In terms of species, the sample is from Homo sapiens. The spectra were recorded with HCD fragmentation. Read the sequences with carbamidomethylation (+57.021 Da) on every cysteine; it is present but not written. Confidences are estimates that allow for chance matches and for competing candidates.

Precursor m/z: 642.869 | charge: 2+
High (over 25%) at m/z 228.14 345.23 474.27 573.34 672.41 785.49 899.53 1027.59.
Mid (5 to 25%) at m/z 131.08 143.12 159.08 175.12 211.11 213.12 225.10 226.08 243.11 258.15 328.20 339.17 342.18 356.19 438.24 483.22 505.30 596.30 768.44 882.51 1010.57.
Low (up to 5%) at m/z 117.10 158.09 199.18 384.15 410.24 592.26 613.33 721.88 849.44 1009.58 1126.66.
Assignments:
y1	175.12
y3	345.23
y4	474.27
y5	573.34
y6	672.41
y7	785.49
y8	899.53
y9	1027.59
y10	1126.66
b2	159.08
b3	258.15
b6	613.33
y1-NH3	158.09
y3-NH3	328.20
y8-NH3	882.51
y9-H2O	1009.58
y9-NH3	1010.57
y9-H2O^2+	505.30
b5-NH3	483.22
b6-NH3	596.30
a2	131.08
internal VQ	228.14
internal QN	243.11
internal VQN	342.18
internal QNL	356.19
Best match: SAVQNLVVEGLR
Reliability: 0.99
Chemical formula: C55H97N17O18
Share of listed intensity explained: 87%
From protein: AMSH-like protease (STAMBPL1, Q96FJ0)